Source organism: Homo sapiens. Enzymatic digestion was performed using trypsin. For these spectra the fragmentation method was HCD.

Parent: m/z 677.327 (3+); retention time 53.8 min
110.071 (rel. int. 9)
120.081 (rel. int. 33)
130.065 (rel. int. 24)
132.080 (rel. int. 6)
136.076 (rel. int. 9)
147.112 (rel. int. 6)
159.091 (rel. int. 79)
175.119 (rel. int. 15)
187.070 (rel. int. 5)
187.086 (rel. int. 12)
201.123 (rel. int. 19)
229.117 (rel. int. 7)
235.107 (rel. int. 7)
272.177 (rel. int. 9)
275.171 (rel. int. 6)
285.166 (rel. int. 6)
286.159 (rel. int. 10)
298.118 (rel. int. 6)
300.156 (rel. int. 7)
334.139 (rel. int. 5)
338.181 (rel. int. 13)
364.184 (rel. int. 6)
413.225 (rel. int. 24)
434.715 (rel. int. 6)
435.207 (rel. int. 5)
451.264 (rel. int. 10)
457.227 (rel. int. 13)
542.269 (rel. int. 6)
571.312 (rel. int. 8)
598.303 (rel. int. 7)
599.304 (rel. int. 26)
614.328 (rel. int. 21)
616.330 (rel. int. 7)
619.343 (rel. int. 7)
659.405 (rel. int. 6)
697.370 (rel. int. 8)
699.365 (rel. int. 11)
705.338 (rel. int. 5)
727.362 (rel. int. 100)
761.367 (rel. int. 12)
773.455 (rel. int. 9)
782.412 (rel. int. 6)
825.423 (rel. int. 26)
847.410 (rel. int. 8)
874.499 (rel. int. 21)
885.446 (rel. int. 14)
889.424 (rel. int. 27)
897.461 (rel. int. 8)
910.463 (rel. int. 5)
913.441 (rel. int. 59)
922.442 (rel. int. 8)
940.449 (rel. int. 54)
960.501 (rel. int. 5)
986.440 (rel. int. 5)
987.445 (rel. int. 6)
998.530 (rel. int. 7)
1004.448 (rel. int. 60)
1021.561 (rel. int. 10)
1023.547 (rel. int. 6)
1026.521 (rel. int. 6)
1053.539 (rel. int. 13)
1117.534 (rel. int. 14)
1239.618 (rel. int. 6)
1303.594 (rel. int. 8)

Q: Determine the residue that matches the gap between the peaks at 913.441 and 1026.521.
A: The spacing comes out at 113.080. That corresponds to leucine or isoleucine (L/I), residue mass 113.084.

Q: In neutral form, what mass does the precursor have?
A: 2028.959 Da. Working: subtract the proton mass 1.00728 from the m/z, then multiply by 3.

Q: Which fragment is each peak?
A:
- 727.362: b5
- 159.091: immonium W
- 1004.448: y8
- 913.441: b6
- 940.449: y8-64
- 889.424: y7
- 825.423: y7-64
- 599.304: b4
- 413.225: b3
- 614.328: y4
- 201.123: internal-ID-28
- 175.119: y1
- 885.446: a6
- 1117.534: y9
- 457.227: b6^2
- 338.181: y2
- 1053.539: y9-64
- 761.367: y5
- 699.365: a5
- 451.264: y3
- 136.076: immonium Y
- 697.370: y5-64
- 571.312: a4
- 229.117: internal-ID
- 300.156: b4^2
- 998.530: a7
- 987.445: y8-18 iso1
- 285.166: b2
- 364.184: b5^2
- 1239.618: y10-64
- 1026.521: b7
- 986.440: y8-18

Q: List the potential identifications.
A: RQQWQWIDGAM(+15.99)YLYR
Certainty: 99%

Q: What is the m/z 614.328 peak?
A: The ion observed at m/z 614.328 is y4. It represents the last 4 residues (YLYR), charge 1+.

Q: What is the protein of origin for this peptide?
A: Regenerating islet-derived protein 4 (REG4, Q9BYZ8), residues 102 to 116.